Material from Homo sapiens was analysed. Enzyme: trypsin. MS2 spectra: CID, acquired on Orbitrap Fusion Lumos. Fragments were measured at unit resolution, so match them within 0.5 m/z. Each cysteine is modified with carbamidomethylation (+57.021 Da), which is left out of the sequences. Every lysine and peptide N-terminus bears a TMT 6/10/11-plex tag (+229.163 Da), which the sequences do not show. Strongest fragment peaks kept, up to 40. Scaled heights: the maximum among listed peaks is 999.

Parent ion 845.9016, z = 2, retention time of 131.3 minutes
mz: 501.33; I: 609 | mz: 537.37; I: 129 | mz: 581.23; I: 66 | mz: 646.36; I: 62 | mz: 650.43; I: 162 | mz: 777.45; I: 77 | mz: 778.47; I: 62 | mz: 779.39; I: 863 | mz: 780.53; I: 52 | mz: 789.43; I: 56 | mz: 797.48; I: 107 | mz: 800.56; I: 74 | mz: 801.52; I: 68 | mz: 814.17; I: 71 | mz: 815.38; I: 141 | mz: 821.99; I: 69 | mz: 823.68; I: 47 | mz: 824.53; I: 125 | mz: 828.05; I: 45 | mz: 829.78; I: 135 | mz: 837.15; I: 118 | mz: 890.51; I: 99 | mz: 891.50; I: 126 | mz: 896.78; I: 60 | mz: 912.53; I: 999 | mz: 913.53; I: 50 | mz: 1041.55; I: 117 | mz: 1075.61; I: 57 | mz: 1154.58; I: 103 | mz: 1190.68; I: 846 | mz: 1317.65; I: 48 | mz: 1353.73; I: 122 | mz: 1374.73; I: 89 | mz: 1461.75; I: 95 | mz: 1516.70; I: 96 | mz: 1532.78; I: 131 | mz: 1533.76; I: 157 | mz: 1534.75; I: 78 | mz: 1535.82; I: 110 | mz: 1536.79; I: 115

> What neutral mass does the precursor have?
1689.789 Da, where the mass equals 2 times (m/z − 1.00728).

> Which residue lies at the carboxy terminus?
R, arginine.

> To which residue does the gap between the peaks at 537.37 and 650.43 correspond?
The two peaks differ by 113.06; this matches leucine or isoleucine (L/I), residue mass 113.08.

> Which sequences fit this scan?
SGYIFDYDYYR 0.99

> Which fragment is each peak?
b6 912.53; y5 779.39; b8 1190.68; y3 501.33; b4 650.43; b3 537.37; b9 1353.73; precursor-H2O²⁺ 837.15; y7 1041.55; b5 797.48; y8 1154.58; b10 1516.70; y10 1374.73; b7 1075.61; b6 isotope 913.53; y9 1317.65

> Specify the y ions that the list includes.
y3, y5, y7, y8, y9 and y10.